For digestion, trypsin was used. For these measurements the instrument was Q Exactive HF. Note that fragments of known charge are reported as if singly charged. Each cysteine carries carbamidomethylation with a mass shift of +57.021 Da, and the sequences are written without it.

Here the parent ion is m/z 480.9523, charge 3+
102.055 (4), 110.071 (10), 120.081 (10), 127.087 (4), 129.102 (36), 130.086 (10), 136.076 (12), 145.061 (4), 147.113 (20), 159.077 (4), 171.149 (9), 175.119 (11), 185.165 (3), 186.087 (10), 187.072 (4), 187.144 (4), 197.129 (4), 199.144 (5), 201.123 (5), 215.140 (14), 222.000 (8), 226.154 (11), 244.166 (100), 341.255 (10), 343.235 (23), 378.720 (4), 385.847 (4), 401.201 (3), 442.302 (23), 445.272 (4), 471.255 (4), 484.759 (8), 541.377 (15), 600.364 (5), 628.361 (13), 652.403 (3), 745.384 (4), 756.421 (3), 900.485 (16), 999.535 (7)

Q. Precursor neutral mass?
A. Applying (m/z − 1.00728) × 3 yields 1439.835 Da.

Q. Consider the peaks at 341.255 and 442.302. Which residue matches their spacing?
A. The separation is 101.047, consistent with threonine (T) at residue mass 101.048.

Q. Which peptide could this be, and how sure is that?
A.
1. KVLTGESGQVVVPK	99%

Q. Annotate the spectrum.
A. E immonium (102.055), y1-H2O (129.102), y1-NH3 (130.086), internal-SG (145.061), y1 (147.113), internal-TG (159.077), internal-VV-CO (171.149), internal-GQ (186.087), internal-GE (187.072), internal-LT-CO (187.144), internal-VP (197.129), internal-VV (199.144), internal-LT (215.140), y2-H2O (226.154), y2 (244.166), b3 (341.255), y3 (343.235), internal-LTGE (401.201), b4 (442.302), y5 (541.377), b6 (628.361), y6-NH3 (652.403), b9 (900.485)

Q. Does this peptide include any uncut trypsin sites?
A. 1 missed, following K1.